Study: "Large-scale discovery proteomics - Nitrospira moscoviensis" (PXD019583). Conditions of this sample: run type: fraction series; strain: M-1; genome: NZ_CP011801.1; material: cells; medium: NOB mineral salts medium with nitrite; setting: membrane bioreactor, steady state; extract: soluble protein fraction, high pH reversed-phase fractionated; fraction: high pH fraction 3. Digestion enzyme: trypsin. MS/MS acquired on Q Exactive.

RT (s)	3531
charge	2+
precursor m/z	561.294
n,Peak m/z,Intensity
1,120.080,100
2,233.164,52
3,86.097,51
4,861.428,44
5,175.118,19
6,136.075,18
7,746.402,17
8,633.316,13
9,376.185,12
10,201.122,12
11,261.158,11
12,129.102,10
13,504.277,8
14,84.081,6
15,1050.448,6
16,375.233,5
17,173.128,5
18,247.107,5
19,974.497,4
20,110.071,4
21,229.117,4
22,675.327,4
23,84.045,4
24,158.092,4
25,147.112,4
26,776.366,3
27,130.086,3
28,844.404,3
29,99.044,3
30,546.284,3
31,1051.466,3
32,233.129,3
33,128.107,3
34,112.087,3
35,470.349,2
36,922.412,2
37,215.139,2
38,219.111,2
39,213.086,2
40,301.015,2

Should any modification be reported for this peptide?
No, none.

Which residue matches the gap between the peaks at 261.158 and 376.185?
The peaks are 115.027 apart, matching aspartate (D) with residue mass 115.027.

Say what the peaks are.
- y1 +R, 175.12
- y3 +TV, 375.23
- y4 +E, 504.28
- y5 +E, 633.32
- y6 +I, 746.40
- y7 +D, 861.43
- b2 +FL, 261.16
- b3 +D, 376.19
- y1-NH3, 158.09
- y7-NH3, 844.40
- a2, 233.16
- int(TV-CO), 173.13
- int(TV), 201.12
- int(LD), 229.12
- immonium E-H2O, 84.05
- immonium L/I, 86.10
- immonium R-NH3, 112.09
- immonium F, 120.08

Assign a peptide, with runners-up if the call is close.
FLDIEETVR
How sure: firm

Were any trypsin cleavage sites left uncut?
There are none.

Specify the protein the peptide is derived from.
Orotidine 5'-phosphate decarboxylase (pyrF, A0A0K2GJ42), residues 67 to 75.

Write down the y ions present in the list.
y1, y3, y4, y5, y6 and y7.

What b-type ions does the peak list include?
b2 and b3.